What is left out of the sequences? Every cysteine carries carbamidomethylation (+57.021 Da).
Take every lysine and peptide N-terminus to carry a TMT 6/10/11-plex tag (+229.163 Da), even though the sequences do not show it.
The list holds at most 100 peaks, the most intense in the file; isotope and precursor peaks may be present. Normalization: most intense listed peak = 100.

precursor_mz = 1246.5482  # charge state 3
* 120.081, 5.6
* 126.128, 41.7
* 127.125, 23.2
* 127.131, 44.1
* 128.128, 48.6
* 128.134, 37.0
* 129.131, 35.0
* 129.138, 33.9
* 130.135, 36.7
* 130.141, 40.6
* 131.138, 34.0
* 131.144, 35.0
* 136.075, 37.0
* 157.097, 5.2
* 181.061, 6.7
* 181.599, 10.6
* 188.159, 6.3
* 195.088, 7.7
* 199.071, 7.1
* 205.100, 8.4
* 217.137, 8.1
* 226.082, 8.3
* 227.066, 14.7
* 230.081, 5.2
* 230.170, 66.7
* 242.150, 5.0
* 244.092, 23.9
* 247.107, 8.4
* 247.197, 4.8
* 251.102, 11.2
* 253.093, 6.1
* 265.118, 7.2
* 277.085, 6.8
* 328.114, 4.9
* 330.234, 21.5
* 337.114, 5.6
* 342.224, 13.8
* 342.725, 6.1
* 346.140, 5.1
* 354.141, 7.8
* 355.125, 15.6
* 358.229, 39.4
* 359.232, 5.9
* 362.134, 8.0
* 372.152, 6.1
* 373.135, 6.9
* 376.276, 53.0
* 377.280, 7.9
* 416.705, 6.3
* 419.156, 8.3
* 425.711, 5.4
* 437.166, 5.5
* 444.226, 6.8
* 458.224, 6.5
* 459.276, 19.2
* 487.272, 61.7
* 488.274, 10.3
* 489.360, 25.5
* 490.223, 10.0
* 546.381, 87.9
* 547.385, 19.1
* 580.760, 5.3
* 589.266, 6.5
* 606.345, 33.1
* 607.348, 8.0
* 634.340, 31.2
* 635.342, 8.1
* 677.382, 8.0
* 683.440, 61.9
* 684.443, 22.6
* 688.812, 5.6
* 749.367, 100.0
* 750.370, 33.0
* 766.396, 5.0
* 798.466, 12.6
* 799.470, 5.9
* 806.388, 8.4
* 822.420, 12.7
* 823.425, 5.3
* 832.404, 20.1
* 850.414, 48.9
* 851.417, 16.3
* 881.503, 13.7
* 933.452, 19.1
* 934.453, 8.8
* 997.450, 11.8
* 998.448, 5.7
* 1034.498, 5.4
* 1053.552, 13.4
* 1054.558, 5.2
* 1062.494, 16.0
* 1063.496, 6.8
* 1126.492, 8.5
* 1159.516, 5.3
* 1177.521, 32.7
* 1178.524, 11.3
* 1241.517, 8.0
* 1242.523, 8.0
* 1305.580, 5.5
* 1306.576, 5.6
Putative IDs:
1. QEFDTM[Oxidation]EDQAGDYTMLQDQEGDM[Oxidation]DHGLK [50%]
2. QEFDTM[Oxidation]EDQAGDYTM[Oxidation]LQDQEGDMDHGLK [40%]
Localization is not certain.
Observed mass: 3736.623 Da
Annotation (best match): 120.081: immonium F, 126.128: reporter, 127.125: reporter, 127.131: reporter, 128.128: reporter, 128.134: reporter, 129.131: reporter, 129.138: reporter, 130.135: reporter, 130.141: reporter, 131.138: reporter, 131.144: reporter, 136.075: immonium Y, 195.088: HG internal, 230.170: tag ion, 242.150: LQ internal, 244.092: DQ internal, 247.107: YT-H2O internal, 253.093: DH internal, 265.118: YT internal, 277.085: M[Oxidation]E internal, 330.234: a1, 342.224: y4++, 342.725: y4++ isotope, 355.125: EDQ-H2O internal, 358.229: b1, 359.232: b1 isotope, 372.152: QDQ internal, 373.135: EDQ internal, 376.276: y1, 377.280: y1 isotope, 437.166: GDYT internal, 459.276: a2, 487.272: b2, 488.274: b2 isotope, 489.360: y2, 546.381: y3, 547.385: y3 isotope, 606.345: a3, 607.348: a3 isotope, 634.340: b3, 635.342: b3 isotope, 683.440: y4, 684.443: y4 isotope, 749.367: b4, 750.370: b4 isotope, 798.466: y5, 799.470: y5 isotope, 822.420: a5, 823.425: a5 isotope, 832.404: b5-H2O, 850.414: b5, 851.417: b5 isotope, 881.503: y6-CH4SO, 933.452: b6-CH4SO, 934.453: b6-CH4SO isotope, 997.450: b6, 998.448: b6 isotope, 1053.552: y8-CH4SO, 1054.558: y8-CH4SO isotope, 1062.494: b7-CH4SO, 1063.496: b7-CH4SO isotope, 1126.492: b7, 1177.521: b8-CH4SO, 1178.524: b8-CH4SO isotope, 1241.517: b8, 1242.523: b8 isotope, 1305.580: b9-CH4SO, 1306.576: y21++

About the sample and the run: Origin (species): Rattus norvegicus. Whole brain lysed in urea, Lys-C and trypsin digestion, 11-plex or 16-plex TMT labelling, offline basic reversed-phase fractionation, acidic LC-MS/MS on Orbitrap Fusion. Sample conditions: material: whole brain. The sample was digested using trypsin. Setup: Orbitrap Fusion, HCD.